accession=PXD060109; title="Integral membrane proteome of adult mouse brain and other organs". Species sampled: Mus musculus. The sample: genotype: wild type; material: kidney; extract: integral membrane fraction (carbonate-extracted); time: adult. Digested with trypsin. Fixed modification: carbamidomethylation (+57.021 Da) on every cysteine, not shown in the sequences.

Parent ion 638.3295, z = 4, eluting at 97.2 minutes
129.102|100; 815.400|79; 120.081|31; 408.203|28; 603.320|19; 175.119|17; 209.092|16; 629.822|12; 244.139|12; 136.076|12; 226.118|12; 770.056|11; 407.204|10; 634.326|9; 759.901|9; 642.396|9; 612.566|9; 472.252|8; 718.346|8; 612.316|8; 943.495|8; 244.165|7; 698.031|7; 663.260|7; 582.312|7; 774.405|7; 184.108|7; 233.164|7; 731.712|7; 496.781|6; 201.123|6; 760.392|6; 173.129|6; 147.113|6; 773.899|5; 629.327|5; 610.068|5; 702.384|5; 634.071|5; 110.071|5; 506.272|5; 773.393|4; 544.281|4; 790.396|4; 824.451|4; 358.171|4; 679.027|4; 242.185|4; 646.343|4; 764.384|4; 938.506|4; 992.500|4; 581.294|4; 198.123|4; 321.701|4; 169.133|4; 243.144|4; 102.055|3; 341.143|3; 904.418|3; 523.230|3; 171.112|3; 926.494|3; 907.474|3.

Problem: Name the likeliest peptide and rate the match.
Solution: NKDTGPSGFKDLFSLKPDQSNVR
P(correct): 99%

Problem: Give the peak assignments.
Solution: {"Imm-F": 120.081, "internal SL-CO": 173.129, "y1": 175.119, "internal SL": 201.123, "b2-NH3": 226.118, "internal LK": 242.185, "b2": 243.144, "b3-NH3": 341.143, "b3": 358.171, "y7++": 408.203, "y8++": 472.252, "y5": 603.320, "precursor-NH3++++": 634.071, "precursor-NH3++++ 13C": 634.326, "y18+++": 679.027, "y19+++": 698.031, "y12++": 702.384, "y6": 718.346, "y20+++": 731.712, "y13++": 759.901, "y21+++": 770.056, "y7": 815.400, "b9": 904.418, "y8": 943.495}

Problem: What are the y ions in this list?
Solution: y1, y5, y6, y7, y8, y12, y13, y18, y19, y20 and y21.

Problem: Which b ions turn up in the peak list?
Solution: b2, b3 and b9.